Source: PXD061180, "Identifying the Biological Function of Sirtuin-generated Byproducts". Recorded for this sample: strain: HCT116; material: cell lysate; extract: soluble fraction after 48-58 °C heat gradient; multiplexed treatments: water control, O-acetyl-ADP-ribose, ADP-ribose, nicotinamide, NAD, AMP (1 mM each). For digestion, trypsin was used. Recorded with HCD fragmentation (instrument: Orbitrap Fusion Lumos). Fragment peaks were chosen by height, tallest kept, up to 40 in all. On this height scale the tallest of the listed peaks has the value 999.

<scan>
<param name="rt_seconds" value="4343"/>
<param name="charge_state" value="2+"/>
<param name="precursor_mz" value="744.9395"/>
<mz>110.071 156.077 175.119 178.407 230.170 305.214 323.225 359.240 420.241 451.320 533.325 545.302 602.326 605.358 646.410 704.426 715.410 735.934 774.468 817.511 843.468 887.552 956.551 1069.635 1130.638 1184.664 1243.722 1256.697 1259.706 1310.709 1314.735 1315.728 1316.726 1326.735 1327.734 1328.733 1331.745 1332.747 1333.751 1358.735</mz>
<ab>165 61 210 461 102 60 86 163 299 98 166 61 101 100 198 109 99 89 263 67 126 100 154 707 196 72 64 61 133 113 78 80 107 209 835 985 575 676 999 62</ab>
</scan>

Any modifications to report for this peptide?
Yes, as follows: a TMTpro tag on the N-terminus.

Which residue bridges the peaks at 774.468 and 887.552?
The residue mass of leucine or isoleucine (L/I) is 113.084, which matches the gap of 113.084.

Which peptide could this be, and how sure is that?
- [+304.2071]-DLLQLGGELAR (prob. 99%)

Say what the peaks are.
175.119 is y1 | 305.214 is cleaved tag | 359.240 is y3 | 420.241 is b1 | 533.325 is b2 | 545.302 is y5 | 602.326 is y6 | 646.410 is b3 | 715.410 is y7 | 735.934 is prec-H2O(2+) | 774.468 is b4 | 843.468 is y8 | 887.552 is b5 | 956.551 is y9 | 1069.635 is y10 | 1130.638 is b8 | 1243.722 is b9

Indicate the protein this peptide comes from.
Rootletin (CROCC, Q5TZA2), residues 320 to 330.

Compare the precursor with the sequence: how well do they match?
The calculated m/z equals 744.9389; accordingly, the error equals +0.8 ppm.

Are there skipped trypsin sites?
No site was missed.

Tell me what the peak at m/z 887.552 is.
That peak, m/z 887.552, is b5: the first 5 residues (DLLQL), charge 1+.